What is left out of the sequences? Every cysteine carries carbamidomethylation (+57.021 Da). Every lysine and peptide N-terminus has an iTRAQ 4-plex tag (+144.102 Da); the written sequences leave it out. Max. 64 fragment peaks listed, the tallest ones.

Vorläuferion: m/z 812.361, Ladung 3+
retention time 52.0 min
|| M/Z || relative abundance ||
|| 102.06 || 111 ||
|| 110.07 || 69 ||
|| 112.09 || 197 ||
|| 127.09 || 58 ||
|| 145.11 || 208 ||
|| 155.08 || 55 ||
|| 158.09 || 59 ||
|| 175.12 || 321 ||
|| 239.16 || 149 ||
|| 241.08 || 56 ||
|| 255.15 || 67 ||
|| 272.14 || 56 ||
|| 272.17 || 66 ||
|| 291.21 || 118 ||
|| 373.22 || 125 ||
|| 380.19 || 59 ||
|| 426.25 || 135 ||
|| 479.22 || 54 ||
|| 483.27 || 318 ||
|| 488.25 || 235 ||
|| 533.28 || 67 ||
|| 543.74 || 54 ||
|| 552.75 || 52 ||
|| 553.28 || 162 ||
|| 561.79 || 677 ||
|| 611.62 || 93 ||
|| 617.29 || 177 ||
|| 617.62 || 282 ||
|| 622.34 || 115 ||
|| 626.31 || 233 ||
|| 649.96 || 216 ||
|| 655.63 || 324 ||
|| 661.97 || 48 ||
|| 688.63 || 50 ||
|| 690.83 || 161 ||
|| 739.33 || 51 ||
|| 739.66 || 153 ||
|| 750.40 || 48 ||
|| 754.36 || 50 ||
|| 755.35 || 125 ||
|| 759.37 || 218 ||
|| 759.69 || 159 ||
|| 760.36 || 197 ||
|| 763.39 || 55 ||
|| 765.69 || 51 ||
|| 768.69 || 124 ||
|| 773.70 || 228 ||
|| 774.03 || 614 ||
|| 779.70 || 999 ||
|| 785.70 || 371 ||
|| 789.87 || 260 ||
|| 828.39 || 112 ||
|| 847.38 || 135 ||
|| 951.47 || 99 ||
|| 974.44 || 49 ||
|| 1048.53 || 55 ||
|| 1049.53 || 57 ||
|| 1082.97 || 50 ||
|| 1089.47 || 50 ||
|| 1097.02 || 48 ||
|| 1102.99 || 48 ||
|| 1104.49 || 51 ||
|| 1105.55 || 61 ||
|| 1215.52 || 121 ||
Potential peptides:
- IDDRDS[+79.9663]EEEGPSNQRGPGPR (firm, 99%)
Molecular formula: C91[13C]3H152N32[15N]O41P; Calculated monoisotopic mass: 2434.0632 Da; Intensity explained: 60%; Organism: Mus musculus; Order not fixed by the main ion series: I1-D2, R4-D5, P11-R15, P17-G18
Matched peaks: {"102.06": "imm. E", "112.09": "imm. R-NH3", "127.09": "GP-CO internal", "145.11": "cleaved tag", "155.08": "GP internal", "158.09": "y1-NH3", "175.12": "y1", "255.15": "y2-NH3", "272.14": "DR internal", "272.17": "y2", "373.22": "b2", "380.19": "b5++", "426.25": "y4", "479.22": "b7-H3PO4++", "483.27": "y5", "488.25": "b3", "533.28": "y10++", "543.74": "b8-H3PO4++", "553.28": "y11-NH3++", "561.79": "y11++", "622.34": "y6-NH3", "626.31": "y12++", "690.83": "y13++", "750.40": "y7-NH3", "755.35": "y14++", "759.37": "b5", "779.70": "precursor-H3PO4+++", "789.87": "y15-H3PO4++", "828.39": "b6-H3PO4", "847.38": "y16-H3PO4++", "951.47": "y9-NH3", "1048.53": "y10-NH3", "1049.53": "y10-NH3 M+1", "1105.55": "y11-NH3", "1215.52": "b9-H3PO4"}

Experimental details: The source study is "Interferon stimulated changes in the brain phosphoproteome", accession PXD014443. The specimen is from Mus musculus. Recorded for this sample: material: primary astrocytes; extract: singly phosphorylated peptides; fraction: 2. The proteins underwent trypsin digestion. Note that the instrument was Q Exactive.